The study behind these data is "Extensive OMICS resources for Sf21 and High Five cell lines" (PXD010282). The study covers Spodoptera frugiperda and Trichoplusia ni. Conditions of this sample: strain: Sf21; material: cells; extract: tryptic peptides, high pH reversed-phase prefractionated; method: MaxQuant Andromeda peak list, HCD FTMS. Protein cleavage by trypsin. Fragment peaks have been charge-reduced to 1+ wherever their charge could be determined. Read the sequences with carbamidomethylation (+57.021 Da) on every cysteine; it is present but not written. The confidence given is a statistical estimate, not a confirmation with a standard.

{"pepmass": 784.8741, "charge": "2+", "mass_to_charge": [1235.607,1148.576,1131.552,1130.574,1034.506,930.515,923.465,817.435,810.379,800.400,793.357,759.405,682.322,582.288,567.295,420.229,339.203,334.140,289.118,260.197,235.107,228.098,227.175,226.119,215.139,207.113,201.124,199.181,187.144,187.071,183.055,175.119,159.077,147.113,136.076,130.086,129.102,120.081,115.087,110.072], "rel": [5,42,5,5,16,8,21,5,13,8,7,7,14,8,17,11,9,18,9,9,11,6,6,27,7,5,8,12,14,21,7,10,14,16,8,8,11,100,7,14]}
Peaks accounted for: 147.113 is y1, 260.197 is y2, 420.229 is y3, 567.295 is y4, 682.322 is y5, 810.379 is y6, 923.465 is y7, 1148.576 is y9, 1235.607 is y10, 187.071 is b2, 334.140 is b3, 129.102 is y1-H2O, 130.086 is y1-NH3, 793.357 is y6-NH3, 1034.506 is y8-NH3, 1130.574 is y9-H2O, 1131.552 is y9-NH3, 159.077 is a2, 207.113 is internal FS-CO, 226.119 is internal PQ, 235.107 is internal FS, 339.203 is internal PQL, 582.288 is internal PQLQD, 120.081 is F immonium
Proposed peptide: DAFSPQLQDFCLK 99%
Molecular formula: C70H105N17O22S
Matched intensity: 75%
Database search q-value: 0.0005